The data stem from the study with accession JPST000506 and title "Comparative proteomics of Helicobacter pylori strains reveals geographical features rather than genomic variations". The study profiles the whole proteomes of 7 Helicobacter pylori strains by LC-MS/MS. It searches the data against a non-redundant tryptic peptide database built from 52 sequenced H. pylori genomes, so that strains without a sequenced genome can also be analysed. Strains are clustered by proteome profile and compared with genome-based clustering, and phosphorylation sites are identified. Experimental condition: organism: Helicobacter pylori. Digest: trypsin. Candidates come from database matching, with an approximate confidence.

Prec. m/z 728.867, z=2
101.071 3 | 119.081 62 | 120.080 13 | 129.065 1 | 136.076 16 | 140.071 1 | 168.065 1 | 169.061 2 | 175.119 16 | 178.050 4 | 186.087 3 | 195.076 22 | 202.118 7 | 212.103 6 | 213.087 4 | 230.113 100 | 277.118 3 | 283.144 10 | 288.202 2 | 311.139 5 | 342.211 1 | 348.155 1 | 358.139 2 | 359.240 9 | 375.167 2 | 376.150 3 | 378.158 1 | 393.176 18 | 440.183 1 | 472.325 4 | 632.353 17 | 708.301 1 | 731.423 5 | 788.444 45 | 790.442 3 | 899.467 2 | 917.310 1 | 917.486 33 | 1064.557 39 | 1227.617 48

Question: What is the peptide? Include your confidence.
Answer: TQYFEGVC[Carbamidomethyl]IAIR 99%

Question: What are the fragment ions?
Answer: 101.071 imm. Q; 120.080 imm. F; 136.076 imm. Y; 175.119 y1; 202.118 a2; 212.103 b2-H2O; 213.087 b2-NH3; 230.113 b2; 277.118 internal FE; 283.144 internal YF-CO; 288.202 y2; 311.139 internal YF; 342.211 y3-NH3; 359.240 y3; 375.167 b3-H2O; 376.150 b3-NH3; 393.176 b3; 440.183 internal YFE; 472.325 y4; 632.353 y5; 708.301 b6-H2O; 731.423 y6; 788.444 y7; 917.486 y8; 1064.557 y9; 1227.617 y10

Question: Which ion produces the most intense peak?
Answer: Ion: b2. m/z: 230.113. Corresponds to the first 2 residues (TQ), charge 1+.

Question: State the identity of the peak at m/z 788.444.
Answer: m/z 788.444 is identified as y7, representing the last 7 residues (GVCIAIR), charge 1+.

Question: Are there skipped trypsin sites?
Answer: No.